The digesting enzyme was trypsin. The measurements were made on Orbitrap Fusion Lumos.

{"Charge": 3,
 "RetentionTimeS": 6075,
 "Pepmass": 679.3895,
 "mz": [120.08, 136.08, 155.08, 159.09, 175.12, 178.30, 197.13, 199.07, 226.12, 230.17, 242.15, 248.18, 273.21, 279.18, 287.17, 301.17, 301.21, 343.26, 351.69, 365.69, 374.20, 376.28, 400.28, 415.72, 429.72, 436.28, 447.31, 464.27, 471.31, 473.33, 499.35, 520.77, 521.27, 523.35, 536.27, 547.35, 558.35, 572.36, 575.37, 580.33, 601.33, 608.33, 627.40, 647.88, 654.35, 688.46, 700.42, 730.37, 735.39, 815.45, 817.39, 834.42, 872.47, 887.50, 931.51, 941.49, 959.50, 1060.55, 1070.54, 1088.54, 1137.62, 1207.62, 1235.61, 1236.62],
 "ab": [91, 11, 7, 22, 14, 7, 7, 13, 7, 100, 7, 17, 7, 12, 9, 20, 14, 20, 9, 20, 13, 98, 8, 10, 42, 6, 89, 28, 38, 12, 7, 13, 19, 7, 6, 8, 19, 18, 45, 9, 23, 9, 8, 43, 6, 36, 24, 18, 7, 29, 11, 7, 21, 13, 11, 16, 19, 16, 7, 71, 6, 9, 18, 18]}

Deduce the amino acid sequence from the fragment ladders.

The precursor's neutral mass is 2035.147 Da, given m/z 679.3895 and charge 3+.

Beginning at water plus a proton (19.018), read the y ions from the C-terminus:
y1 376.28: +357.26 = K(+229.16)
y2 447.31: +71.03 = A
y3 575.37: +128.06 = Q
y4 688.46: +113.09 = L/I
Step from the last y ion to MH+: 1347.69 = an unassigned stretch

b-ion ladder, read starting at the N-terminus, from a single proton (1.007):
b1 343.26: +342.25 = L/I with the terminal +229.16
b2 471.31: +128.05 = Q
b3 572.36: +101.05 = T
b4 700.42: +128.06 = Q
b5 815.45: +115.03 = D
b6 872.47: +57.02 = G
b7 959.50: +87.03 = S
b8 1088.54: +129.04 = E
b9 1235.61: +147.07 = F

Given the precursor mass, the b ion at 1235.61 and the y ion at 688.46 break bonds that are 113.09 apart: L/I

Peptide matched to the spectrum: [+229.1629]-LQTQDGSEFLLQAK[+229.1629], computed mass 2035.136 Da. The masses do not tell L from I, so that choice is not read from the ladders.

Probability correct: 99%
Assignments: imm F (120.08), cleaved tag (230.17), LQ internal (242.15), b1 (343.26), y1 (376.28), y2 (447.31), b2 (471.31), y3-NH3 (558.35), b3 (572.36), y3 (575.37), y4 (688.46), b4 (700.42), b5 (815.45), b6 (872.47), a7 (931.51), b7-H2O (941.49), b7 (959.50), a8 (1060.55), b8-H2O (1070.54), b8 (1088.54), a9 (1207.62), b9 (1235.61), b9 M+1 (1236.62)